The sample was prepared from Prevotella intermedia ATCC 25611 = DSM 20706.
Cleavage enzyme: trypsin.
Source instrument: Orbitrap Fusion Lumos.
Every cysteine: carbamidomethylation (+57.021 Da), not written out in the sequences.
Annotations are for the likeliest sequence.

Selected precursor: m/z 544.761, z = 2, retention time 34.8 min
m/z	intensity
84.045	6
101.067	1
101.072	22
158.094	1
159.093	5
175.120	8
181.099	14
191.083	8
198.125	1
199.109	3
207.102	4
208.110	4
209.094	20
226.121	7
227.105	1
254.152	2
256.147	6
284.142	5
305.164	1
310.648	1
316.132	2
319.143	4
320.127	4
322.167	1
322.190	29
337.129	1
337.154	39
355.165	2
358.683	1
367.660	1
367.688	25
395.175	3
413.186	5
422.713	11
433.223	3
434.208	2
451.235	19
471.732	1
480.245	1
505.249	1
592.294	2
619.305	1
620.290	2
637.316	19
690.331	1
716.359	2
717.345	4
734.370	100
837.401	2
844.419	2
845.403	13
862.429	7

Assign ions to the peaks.
y1 +R 175.12 | y2 +F 322.19 | y3 +E 451.24 | y4 +W 637.32 | y5 +P 734.37 | y5 2+ 367.69 | y6 +Q 862.43 | y7 2+ +P 480.25 | b2 +EP 227.11 | b3 +Q 355.17 | y1-NH3 158.09 | y2-NH3 305.16 | y3-H2O 433.22 | y4-H2O 619.31 | y4-NH3 2+ 310.65 | y5-H2O 716.36 | y5-NH3 717.35 | y5-H2O 2+ 358.68 | y6-H2O 844.42 | y6-NH3 845.40 | y6-H2O 2+ 422.71 | y7-NH3 2+ 471.73 | b2-H2O 209.09 | b3-H2O 337.15 | b4-H2O 434.21 | b5-H2O 620.29 | a2 199.11 | int. PQ-CO 198.13 | int. PQ 226.12 | int. PW-CO 256.15 | int. PW 284.14 | int. WE 316.13 | int. PWE-H2O 395.18 | int. PWE 413.19 | immonium E-H2O 84.05 | immonium Q 101.07 | immonium W 159.09

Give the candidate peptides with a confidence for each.
EPQPWEFR
ID confidence: secure, 99%

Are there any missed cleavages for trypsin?
Zero.